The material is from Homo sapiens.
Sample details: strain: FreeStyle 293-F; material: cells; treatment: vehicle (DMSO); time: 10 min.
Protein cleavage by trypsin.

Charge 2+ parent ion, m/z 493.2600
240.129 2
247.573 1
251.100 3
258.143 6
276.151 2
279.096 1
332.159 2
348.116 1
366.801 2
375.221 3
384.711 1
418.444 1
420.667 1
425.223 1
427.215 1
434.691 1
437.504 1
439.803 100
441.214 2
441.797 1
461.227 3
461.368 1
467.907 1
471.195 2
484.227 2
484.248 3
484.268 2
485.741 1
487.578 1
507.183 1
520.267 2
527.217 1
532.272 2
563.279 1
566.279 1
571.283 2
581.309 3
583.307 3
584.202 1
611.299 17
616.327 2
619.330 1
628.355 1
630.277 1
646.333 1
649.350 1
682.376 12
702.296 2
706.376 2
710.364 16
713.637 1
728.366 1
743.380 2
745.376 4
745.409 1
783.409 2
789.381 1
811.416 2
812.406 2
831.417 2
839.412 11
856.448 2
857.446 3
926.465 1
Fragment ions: y2 +EK (276.15), y3 +V (375.22), b4 (425.22), b5 +W (611.30), b6 +V (710.36), b7 +E (839.41), y2-H2O (258.14), a5 (583.31), a6 (682.38), a7 (811.42), prec-H2O 2+ (484.25)
Proposed peptides:
- (cam)-RPGGWVEK: very low, 25%
- other: medium, 75%